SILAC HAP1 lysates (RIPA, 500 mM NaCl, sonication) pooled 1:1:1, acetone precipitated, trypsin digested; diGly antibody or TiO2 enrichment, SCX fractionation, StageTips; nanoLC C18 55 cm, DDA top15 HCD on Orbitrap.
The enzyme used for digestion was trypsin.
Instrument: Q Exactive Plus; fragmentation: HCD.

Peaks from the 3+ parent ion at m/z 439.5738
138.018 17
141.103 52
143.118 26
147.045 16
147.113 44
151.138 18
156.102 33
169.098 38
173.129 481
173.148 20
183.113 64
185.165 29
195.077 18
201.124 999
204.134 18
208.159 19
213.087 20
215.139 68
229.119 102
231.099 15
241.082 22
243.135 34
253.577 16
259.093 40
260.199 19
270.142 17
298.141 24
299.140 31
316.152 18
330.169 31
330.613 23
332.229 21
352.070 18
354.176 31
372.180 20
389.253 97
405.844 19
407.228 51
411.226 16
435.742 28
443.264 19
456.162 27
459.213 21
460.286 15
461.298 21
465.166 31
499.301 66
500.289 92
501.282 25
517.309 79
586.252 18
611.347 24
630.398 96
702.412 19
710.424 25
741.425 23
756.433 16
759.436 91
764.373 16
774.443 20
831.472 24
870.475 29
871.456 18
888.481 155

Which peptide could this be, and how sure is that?
DLSLEEIQK(gg)K, probability 99%

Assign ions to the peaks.
y1 (147.113); a2 (201.124); int LE-CO (215.139); b2 (229.119); int EE-CO (231.099); int EE-H2O (241.082); int LE (243.135); int EE (259.093); b3-H2O (298.141); b3 (316.152); int SLE (330.169); int LEE (372.180); y2 (389.253); b4-H2O (411.226); y6-H2O++ (435.742); int SLEE (459.213); y3-H2O (499.301); y3-NH3 (500.289); y7++ (501.282); y3 (517.309); y4 (630.398); y5-H2O (741.425); y5 (759.436); y6-H2O (870.475); y6-NH3 (871.456); y6 (888.481)

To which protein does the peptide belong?
Stathmin (STMN1, P16949), residues 44 to 53 (other genes whose proteins hold it: 1).

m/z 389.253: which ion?
At m/z 389.253 the ion is y2, which denotes the last 2 residues (KK), charge 1+.

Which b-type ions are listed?
b2 and b3.